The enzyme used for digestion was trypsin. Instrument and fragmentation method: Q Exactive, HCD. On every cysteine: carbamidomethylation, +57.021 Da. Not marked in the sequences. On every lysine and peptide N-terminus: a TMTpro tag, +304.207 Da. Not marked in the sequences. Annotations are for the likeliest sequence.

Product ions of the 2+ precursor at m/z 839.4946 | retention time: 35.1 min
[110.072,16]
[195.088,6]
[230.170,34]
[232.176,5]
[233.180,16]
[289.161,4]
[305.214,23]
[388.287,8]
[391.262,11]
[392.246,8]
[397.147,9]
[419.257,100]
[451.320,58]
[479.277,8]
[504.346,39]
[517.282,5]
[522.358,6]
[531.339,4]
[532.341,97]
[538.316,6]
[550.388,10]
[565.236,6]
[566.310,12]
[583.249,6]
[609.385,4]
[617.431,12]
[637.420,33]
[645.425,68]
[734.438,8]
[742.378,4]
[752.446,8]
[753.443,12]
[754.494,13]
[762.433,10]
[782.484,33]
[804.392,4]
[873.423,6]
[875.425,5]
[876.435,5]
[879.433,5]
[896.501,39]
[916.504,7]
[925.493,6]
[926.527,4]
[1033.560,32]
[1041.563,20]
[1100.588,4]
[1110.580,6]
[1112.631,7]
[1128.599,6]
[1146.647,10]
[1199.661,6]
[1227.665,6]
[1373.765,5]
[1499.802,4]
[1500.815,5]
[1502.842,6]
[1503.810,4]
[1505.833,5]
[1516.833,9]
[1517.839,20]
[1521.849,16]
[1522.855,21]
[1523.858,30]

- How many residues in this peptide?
  Length: 10 residues.

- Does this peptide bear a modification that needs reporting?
  None to report.

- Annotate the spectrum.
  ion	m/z
y1	451.320
y2	550.388
y3	637.420
y4	752.446
y6	896.501
y7	1033.560
y7^2+	517.282
y8	1146.647
b1	419.257
b2	532.341
b3	645.425
b4	782.484
b7	1041.563
b8	1128.599
b9	1227.665
y4-18	734.438
b8-18	1110.580
a1	391.262
a2	504.346
a3	617.431
a4	754.494
int. HG	195.088
int. HGSD	397.147
imm(H)	110.072
whole tag	305.214

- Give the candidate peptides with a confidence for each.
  {"NIIHGSDSVK": 0.99}

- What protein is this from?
  Putative nucleoside diphosphate kinase (NME2P1, O60361), residues 100 to 109 (not unique: other genes encoding it, 1).

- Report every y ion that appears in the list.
  y1, y2, y3, y4, y6, y7 and y8.